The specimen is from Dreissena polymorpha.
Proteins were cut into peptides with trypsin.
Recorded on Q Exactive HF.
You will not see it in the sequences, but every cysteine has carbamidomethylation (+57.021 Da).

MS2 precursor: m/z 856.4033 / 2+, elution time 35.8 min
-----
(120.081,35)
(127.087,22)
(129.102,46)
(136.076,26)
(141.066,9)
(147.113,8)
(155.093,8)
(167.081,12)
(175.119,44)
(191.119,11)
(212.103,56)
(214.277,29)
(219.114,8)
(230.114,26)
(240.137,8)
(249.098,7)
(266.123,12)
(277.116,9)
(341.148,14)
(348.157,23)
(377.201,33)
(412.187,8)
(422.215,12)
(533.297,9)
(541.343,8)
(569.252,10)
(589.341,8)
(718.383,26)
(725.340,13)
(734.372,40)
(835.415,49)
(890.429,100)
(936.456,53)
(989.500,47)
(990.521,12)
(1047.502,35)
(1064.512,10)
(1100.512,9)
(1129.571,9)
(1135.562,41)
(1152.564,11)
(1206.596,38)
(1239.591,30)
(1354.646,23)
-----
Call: GTAFEAAQTTGGSGVTEK
ID confidence: fairly confident
Runners-up: none found
Share of listed intensity explained: 51%
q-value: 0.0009
Protein: Electron transfer flavoprotein alpha/beta-subunit N-terminal domain-containing protein (DPMN_110418, A0A9D4KCJ6)
Protein positions: 182-199
Taxon: Dreissena polymorpha
Measured neutral mass: 1710.792 Da
Ions assigned:
-----
(120.081,35) (imm(F))
(127.087,22) (unknown)
(129.102,46) (y(1)-H2O)
(136.076,26) (unknown)
(141.066,9) (b(2)-H2O)
(147.113,8) (y(1))
(155.093,8) (unknown)
(167.081,12) (unknown)
(175.119,44) (unknown)
(191.119,11) (internal-AF-CO)
(212.103,56) (b(3)-H2O)
(214.277,29) (unknown)
(219.114,8) (internal-AF)
(230.114,26) (b(3))
(240.137,8) (unknown)
(249.098,7) (unknown)
(266.123,12) (unknown)
(277.116,9) (unknown)
(341.148,14) (unknown)
(348.157,23) (internal-AFE)
(377.201,33) (y(3))
(412.187,8) (unknown)
(422.215,12) (unknown)
(533.297,9) (y(5))
(541.343,8) (unknown)
(569.252,10) (unknown)
(589.341,8) (unknown)
(718.383,26) (unknown)
(725.340,13) (unknown)
(734.372,40) (y(8))
(835.415,49) (y(9))
(890.429,100) (unknown)
(936.456,53) (y(10))
(989.500,47) (unknown)
(990.521,12) (unknown)
(1047.502,35) (y(11)-NH3)
(1064.512,10) (y(11))
(1100.512,9) (unknown)
(1129.571,9) (unknown)
(1135.562,41) (y(12))
(1152.564,11) (unknown)
(1206.596,38) (y(13))
(1239.591,30) (unknown)
(1354.646,23) (unknown)
-----